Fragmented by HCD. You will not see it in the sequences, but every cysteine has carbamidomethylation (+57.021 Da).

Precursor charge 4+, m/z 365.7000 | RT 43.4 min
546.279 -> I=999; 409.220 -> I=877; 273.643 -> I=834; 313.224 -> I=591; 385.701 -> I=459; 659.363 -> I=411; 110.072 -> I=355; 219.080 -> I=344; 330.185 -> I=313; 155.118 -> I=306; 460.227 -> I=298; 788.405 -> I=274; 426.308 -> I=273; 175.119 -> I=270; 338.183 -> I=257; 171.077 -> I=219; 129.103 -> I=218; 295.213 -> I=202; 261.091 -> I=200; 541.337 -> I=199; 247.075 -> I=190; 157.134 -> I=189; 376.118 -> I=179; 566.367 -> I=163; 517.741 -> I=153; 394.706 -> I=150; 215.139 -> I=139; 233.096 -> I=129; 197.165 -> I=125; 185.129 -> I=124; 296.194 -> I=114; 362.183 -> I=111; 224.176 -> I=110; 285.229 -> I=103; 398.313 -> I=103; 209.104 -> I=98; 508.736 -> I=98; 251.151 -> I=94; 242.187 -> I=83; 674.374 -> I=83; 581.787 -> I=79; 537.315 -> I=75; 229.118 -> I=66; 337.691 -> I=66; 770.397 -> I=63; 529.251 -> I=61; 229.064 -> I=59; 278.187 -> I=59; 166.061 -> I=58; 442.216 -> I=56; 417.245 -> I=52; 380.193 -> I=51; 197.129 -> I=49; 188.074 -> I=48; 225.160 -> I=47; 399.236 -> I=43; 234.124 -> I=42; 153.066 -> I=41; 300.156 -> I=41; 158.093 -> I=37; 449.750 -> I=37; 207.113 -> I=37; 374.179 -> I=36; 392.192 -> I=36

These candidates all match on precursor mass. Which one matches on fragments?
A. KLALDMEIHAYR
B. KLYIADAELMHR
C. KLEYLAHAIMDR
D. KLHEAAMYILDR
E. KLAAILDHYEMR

Candidate A. Matched b and y ions stand at 15 for A, 3 for B, 2 for C, 2 for D and 3 for E.

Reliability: 0.99
What each peak is:
immonium H	110.072
int. LA-CO	157.134
y1-NH3+	158.093
y1+	175.119
int. LA	185.129
int. HA	209.104
int. DM-CO	219.080
b2-H2O+	224.176
b2-NH3+	225.160
int. LD	229.118
int. ME-CO	233.096
b2+	242.187
int. DM	247.075
int. IH	251.151
int. ME	261.091
y4++	273.643
a3+	285.229
b3-H2O+	295.213
b3-NH3+	296.194
int. ALD	300.156
b3+	313.224
y5++	330.185
y2+	338.183
int. EIH-H2O	362.183
int. DME	376.118
int. EIH	380.193
y6-H2O++	385.701
y3-NH3+	392.192
y6++	394.706
a4+	398.313
y3+	409.220
b4+	426.308
y7++	460.227
y8-H2O++	508.736
y8++	517.741
y4-NH3+	529.251
b5+	541.337
y4+	546.279
y5+	659.363
y6-H2O+	770.397
y6+	788.405